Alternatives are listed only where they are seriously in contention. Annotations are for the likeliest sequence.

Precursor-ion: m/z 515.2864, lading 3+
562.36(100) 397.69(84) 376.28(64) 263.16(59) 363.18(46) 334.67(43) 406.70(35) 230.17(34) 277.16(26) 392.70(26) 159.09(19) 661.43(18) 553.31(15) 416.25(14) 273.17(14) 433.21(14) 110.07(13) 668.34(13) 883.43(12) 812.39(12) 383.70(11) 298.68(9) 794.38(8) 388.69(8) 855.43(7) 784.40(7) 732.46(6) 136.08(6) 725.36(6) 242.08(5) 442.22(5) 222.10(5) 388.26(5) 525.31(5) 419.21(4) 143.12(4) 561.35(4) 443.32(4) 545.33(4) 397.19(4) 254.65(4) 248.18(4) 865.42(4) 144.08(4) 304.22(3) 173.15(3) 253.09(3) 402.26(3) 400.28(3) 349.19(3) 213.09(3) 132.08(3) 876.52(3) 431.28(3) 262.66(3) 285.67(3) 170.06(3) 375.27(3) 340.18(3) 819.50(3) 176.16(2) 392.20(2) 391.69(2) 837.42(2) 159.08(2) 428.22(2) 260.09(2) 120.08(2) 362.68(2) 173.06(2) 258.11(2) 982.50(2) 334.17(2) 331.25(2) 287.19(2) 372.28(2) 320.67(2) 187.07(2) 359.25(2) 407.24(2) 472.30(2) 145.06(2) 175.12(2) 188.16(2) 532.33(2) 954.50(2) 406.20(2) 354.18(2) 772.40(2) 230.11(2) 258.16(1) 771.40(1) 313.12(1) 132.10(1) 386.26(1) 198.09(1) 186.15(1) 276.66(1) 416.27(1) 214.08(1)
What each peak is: 376.28 y1 +K(tmt), 562.36 y2 +W, 661.43 y3 +V, 732.46 y4 +A, 819.50 y5 +S, 876.52 y6 +G, 416.25 b1 +(tmt)-W, 553.31 b2 +H, 277.16 b2++, 668.34 b3 +N(deam), 334.67 b3++, 725.36 b4 +G, 363.18 b4++, 812.39 b5 +S, 406.70 b5++, 883.43 b6 +A, 442.22 b6++, 982.50 b7 +V, 359.25 y1-NH3, 545.33 y2-NH3, 273.17 y2-NH3++, 354.18 b4-H2O++, 794.38 b5-H2O, 397.69 b5-H2O++, 865.42 b6-H2O, 433.21 b6-H2O++, 388.26 a1, 525.31 a2, 784.40 a5, 855.43 a6, 954.50 a7, 145.06 int GS, 159.08 int SA, 173.06 int N(deam)G, 242.08 int N(deam)GS-H2O, 253.09 int HN(deam), 260.09 int N(deam)GS, 110.07 immonium H, 159.09 immonium W, 230.17 tag ion
ID: (tmt)-WHN(deam)GSAVWK(tmt) [99%]
Molecular formula: C67[13C]8H108N16[15N]2O17; Error: +1.6 ppm; Observed mass: 1542.837 Da; Order taken from the database: none

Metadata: Origin (species): Mus musculus. Sample conditions: strain: C57BL/6J; material: pancreatic islets.